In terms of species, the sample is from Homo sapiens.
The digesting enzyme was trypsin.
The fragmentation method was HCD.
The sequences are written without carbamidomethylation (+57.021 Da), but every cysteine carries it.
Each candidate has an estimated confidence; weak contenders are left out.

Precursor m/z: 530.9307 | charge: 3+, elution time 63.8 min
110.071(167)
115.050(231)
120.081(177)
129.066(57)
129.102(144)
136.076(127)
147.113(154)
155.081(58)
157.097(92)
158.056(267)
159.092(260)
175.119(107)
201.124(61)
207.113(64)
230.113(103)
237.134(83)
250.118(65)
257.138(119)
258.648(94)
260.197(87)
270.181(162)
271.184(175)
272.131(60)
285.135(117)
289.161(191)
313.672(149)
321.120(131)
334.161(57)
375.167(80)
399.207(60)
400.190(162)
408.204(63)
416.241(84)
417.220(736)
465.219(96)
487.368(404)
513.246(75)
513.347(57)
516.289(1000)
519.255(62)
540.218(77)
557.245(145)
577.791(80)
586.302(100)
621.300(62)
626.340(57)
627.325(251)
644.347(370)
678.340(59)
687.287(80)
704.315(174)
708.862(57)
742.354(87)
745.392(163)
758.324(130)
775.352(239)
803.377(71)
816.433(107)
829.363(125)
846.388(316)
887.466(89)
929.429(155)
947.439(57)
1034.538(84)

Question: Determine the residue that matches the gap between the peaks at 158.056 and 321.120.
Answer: Gap of 163.064 observed, consistent with residue mass 163.063 for tyrosine (Y).

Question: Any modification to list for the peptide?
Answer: Yes; carbamylation on the N-terminus.

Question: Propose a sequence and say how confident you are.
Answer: (+43.01)-NYVHFAATQVQNR
How sure: 99%

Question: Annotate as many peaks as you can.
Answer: imm(H) (110.071) | imm(F) (120.081) | imm(Y) (136.076) | b1 (158.056) | y1 (175.119) | int. TQ (230.113) | int. VH (237.134) | int. HF-CO (257.138) | y4++ (258.648) | int. HF (285.135) | y2 (289.161) | b2 (321.120) | y3-H2O (399.207) | y3-NH3 (400.190) | y3 (417.220) | b8-H2O++ (465.219) | y4 (516.289) | b4-NH3 (540.218) | b4 (557.245) | y10-NH3++ (577.791) | y10++ (586.302) | y5-NH3 (627.325) | y5 (644.347) | b5-NH3 (687.287) | b5 (704.315) | y6 (745.392) | b6-NH3 (758.324) | b6 (775.352) | y7 (816.433) | b7-NH3 (829.363) | b7 (846.388) | y8 (887.466) | b8-H2O (929.429) | b8 (947.439) | y9 (1034.538)

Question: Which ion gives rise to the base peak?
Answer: The peak at m/z 516.289 is assigned to y4, which represents the last 4 residues (VQNR), charge 1+.